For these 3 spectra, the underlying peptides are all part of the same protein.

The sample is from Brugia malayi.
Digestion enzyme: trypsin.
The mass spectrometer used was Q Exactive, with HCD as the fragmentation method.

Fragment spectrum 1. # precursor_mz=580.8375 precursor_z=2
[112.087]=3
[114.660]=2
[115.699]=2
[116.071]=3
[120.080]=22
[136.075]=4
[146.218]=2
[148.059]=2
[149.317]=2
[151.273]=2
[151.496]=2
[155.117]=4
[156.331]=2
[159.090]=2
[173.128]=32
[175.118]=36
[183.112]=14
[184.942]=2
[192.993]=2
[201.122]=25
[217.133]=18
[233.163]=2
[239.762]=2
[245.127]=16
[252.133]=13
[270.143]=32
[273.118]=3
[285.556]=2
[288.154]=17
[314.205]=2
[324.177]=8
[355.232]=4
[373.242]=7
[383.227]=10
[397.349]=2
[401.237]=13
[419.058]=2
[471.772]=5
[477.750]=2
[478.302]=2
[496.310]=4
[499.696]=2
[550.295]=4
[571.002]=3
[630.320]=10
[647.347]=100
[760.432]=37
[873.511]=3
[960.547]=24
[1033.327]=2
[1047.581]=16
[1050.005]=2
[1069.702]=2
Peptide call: ISSILPFLDR
ID confidence: 99%
Peaks accounted for:
[112.087]=3 "imm R-NH3"
[114.660]=2 "?"
[115.699]=2 "?"
[116.071]=3 "?"
[120.080]=22 "imm F"
[136.075]=4 "?"
[146.218]=2 "?"
[148.059]=2 "?"
[149.317]=2 "?"
[151.273]=2 "?"
[151.496]=2 "?"
[155.117]=4 "?"
[156.331]=2 "?"
[159.090]=2 "?"
[173.128]=32 "a2"
[175.118]=36 "y1"
[183.112]=14 "b2-H2O"
[184.942]=2 "?"
[192.993]=2 "?"
[201.122]=25 "b2"
[217.133]=18 "int PF-CO"
[233.163]=2 "?"
[239.762]=2 "?"
[245.127]=16 "int PF"
[252.133]=13 "?"
[270.143]=32 "b3-H2O"
[273.118]=3 "y2-NH3"
[285.556]=2 "?"
[288.154]=17 "b3"
[314.205]=2 "int SIL"
[324.177]=8 "y5^2"
[355.232]=4 "?"
[373.242]=7 "a4"
[383.227]=10 "b4-H2O"
[397.349]=2 "?"
[401.237]=13 "b4"
[419.058]=2 "?"
[471.772]=5 "y8-H2O^2"
[477.750]=2 "?"
[478.302]=2 "?"
[496.310]=4 "b5-H2O"
[499.696]=2 "?"
[550.295]=4 "y4"
[571.002]=3 "?"
[630.320]=10 "y5-NH3"
[647.347]=100 "y5"
[760.432]=37 "y6"
[873.511]=3 "y7"
[960.547]=24 "y8"
[1033.327]=2 "?"
[1047.581]=16 "y9"
[1050.005]=2 "?"
[1069.702]=2 "?"

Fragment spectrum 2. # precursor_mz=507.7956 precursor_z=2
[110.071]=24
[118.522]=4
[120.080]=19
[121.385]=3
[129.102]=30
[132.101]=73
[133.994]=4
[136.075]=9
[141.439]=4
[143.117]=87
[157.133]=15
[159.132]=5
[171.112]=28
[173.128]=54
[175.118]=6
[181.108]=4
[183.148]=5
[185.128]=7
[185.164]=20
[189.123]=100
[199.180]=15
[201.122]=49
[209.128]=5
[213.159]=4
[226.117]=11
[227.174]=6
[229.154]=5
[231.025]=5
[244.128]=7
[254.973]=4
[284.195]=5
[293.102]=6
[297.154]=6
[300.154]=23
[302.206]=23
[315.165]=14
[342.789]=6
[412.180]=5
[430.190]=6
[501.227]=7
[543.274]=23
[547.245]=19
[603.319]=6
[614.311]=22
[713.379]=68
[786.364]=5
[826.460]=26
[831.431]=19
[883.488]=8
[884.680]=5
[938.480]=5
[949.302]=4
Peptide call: DKADIAVIGL
ID confidence: 99%
Peaks accounted for:
[110.071]=24 "?"
[118.522]=4 "?"
[120.080]=19 "?"
[121.385]=3 "?"
[129.102]=30 "?"
[132.101]=73 "y1"
[133.994]=4 "?"
[136.075]=9 "?"
[141.439]=4 "?"
[143.117]=87 "?"
[157.133]=15 "int IA-CO"
[159.132]=5 "?"
[171.112]=28 "y2-H2O"
[173.128]=54 "?"
[175.118]=6 "?"
[181.108]=4 "?"
[183.148]=5 "?"
[185.128]=7 "int IA"
[185.164]=20 "int VI-CO"
[189.123]=100 "y2"
[199.180]=15 "?"
[201.122]=49 "?"
[209.128]=5 "?"
[213.159]=4 "int VI"
[226.117]=11 "b2-H2O"
[227.174]=6 "?"
[229.154]=5 "?"
[231.025]=5 "?"
[244.128]=7 "b2"
[254.973]=4 "?"
[284.195]=5 "y3-H2O"
[293.102]=6 "?"
[297.154]=6 "b3-H2O"
[300.154]=23 "int ADI"
[302.206]=23 "y3"
[315.165]=14 "b3"
[342.789]=6 "?"
[412.180]=5 "b4-H2O"
[430.190]=6 "b4"
[501.227]=7 "?"
[543.274]=23 "b5"
[547.245]=19 "?"
[603.319]=6 "?"
[614.311]=22 "b6"
[713.379]=68 "b7"
[786.364]=5 "?"
[826.460]=26 "b8"
[831.431]=19 "?"
[883.488]=8 "b9"
[884.680]=5 "?"
[938.480]=5 "?"
[949.302]=4 "?"

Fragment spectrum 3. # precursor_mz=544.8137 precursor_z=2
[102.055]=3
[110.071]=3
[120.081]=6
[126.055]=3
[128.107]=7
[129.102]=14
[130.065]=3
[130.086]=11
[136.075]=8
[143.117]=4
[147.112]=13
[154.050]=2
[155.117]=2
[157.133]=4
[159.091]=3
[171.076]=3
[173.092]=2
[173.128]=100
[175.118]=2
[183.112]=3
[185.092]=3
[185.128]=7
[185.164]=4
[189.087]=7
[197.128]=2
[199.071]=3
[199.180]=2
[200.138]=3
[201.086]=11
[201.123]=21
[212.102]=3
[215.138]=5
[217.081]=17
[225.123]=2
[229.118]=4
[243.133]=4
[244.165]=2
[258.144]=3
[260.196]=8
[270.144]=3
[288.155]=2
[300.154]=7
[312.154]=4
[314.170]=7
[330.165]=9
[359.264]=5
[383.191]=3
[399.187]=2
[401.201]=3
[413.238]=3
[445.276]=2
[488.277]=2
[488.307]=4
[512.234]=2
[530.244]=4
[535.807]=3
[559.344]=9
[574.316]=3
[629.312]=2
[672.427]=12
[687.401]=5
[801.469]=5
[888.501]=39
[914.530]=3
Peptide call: SLSELAEVLK
ID confidence: 99%
Peaks accounted for:
[102.055]=3 "imm E"
[110.071]=3 "?"
[120.081]=6 "?"
[126.055]=3 "?"
[128.107]=7 "?"
[129.102]=14 "y1-H2O"
[130.065]=3 "?"
[130.086]=11 "y1-NH3"
[136.075]=8 "?"
[143.117]=4 "?"
[147.112]=13 "y1"
[154.050]=2 "?"
[155.117]=2 "?"
[157.133]=4 "int LA-CO"
[159.091]=3 "?"
[171.076]=3 "?"
[173.092]=2 "int AE-CO"
[173.128]=100 "a2"
[175.118]=2 "?"
[183.112]=3 "b2-H2O"
[185.092]=3 "?"
[185.128]=7 "int LA"
[185.164]=4 "?"
[189.087]=7 "int SE-CO"
[197.128]=2 "?"
[199.071]=3 "int SE-H2O"
[199.180]=2 "?"
[200.138]=3 "?"
[201.086]=11 "int AE"
[201.123]=21 "b2"
[212.102]=3 "?"
[215.138]=5 "int EL-CO"
[217.081]=17 "int SE"
[225.123]=2 "int EL-H2O"
[229.118]=4 "int EV"
[243.133]=4 "int EL"
[244.165]=2 "?"
[258.144]=3 "?"
[260.196]=8 "y2"
[270.144]=3 "b3-H2O"
[288.155]=2 "b3"
[300.154]=7 "int AEV"
[312.154]=4 "int LSE-H2O"
[314.170]=7 "int ELA"
[330.165]=9 "int LSE"
[359.264]=5 "y3"
[383.191]=3 "?"
[399.187]=2 "b4-H2O"
[401.201]=3 "int SELA"
[413.238]=3 "int LAEV"
[445.276]=2 "?"
[488.277]=2 "?"
[488.307]=4 "y4"
[512.234]=2 "?"
[530.244]=4 "?"
[535.807]=3 "p-H2O^2"
[559.344]=9 "y5"
[574.316]=3 "?"
[629.312]=2 "?"
[672.427]=12 "y6"
[687.401]=5 "?"
[801.469]=5 "y7"
[888.501]=39 "y8"
[914.530]=3 "?"

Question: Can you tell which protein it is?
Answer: 6-phosphogluconate dehydrogenase, decarboxylating (Bm13964, A0A1I9G2L1).

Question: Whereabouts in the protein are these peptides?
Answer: DKADIAVIGL (7-16), SLSELAEVLK (62-71), ISSILPFLDR (90-99).

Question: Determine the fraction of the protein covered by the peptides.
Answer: 30 of 538 residues; coverage 6%.